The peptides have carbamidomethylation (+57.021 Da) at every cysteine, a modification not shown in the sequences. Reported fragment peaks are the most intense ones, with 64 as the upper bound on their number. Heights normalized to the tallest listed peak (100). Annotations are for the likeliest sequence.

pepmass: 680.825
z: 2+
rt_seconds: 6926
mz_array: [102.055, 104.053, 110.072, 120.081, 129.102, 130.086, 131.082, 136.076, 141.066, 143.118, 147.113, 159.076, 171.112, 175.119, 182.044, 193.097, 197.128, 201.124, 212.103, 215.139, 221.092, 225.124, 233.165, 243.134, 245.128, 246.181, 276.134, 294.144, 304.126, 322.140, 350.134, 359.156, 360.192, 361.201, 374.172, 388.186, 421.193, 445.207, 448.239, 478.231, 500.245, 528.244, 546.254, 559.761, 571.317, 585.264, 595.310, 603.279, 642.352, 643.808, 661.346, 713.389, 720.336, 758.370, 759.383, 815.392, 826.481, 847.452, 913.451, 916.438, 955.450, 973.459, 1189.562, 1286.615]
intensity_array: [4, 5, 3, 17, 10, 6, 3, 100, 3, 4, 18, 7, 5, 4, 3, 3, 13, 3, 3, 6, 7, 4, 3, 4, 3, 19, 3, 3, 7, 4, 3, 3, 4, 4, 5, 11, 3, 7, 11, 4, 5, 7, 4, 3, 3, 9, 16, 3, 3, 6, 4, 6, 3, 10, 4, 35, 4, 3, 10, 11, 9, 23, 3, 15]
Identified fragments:
147.113,y1 +K
246.181,y2 +V
448.239,y4 +SD
595.310,y5 +F
758.370,y6 +Y
815.392,y7 +G
916.438,y8 +T
973.459,y9 +G
225.124,b2 +(-17.03)-QL
388.186,b3 +Y
445.207,b4 +G
546.254,b5 +T
603.279,b6 +G
129.102,y1-H2O
130.086,y1-NH3
955.450,y9-H2O
478.231,y9-H2O²⁺
559.761,y10-H2O²⁺
528.244,b5-H2O
585.264,b6-H2O
197.128,a2
360.192,a3
131.082,internal-GT-CO
141.066,internal-GT-H2O
159.076,internal-GT
193.097,internal-YG-CO
221.092,internal-YG
304.126,internal-YGT-H2O
322.140,internal-YGT
350.134,internal-FSD
120.081,immonium F
136.076,immonium Y
Proposed sequence: (-17.03)-QLYGTGYFSDVK
Confidence: 0.99
Modifications: cyclisation to pyroglutamate on the N-terminus
Molecular formula: C64H89N13O20
Bond coverage: 9 of 11
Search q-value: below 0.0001

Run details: enzyme=trypsin. Instrument: Orbitrap Exploris 480; fragmentation: HCD.